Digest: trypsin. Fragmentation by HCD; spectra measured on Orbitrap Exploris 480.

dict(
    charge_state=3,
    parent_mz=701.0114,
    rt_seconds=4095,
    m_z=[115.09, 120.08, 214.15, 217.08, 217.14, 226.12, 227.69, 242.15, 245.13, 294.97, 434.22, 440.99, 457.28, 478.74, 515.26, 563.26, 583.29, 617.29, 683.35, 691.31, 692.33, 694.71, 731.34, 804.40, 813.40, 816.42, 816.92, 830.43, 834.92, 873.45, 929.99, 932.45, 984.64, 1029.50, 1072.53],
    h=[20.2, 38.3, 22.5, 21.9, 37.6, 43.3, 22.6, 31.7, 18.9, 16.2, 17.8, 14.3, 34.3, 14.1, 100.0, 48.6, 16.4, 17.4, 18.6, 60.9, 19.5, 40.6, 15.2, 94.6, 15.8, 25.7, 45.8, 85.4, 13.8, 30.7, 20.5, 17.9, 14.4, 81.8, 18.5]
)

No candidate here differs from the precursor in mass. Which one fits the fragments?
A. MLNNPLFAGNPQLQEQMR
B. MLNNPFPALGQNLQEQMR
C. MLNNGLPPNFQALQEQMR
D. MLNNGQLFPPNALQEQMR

(A)
Matched b and y ions stand at 11 for A, 5 for B, 5 for C and 5 for D.

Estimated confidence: 0.99
Identified fragments:
434.22: y3
563.26: y4
691.31: y5
804.40: y6
932.45: y7
1029.50: y8
515.26: y8(2+)
245.13: b2
683.35: b6
830.43: b7
1072.53: b10
813.40: b7-17
217.14: a2
214.15: internal-QL-28
226.12: internal-PQ
242.15: internal-QL
120.08: imm F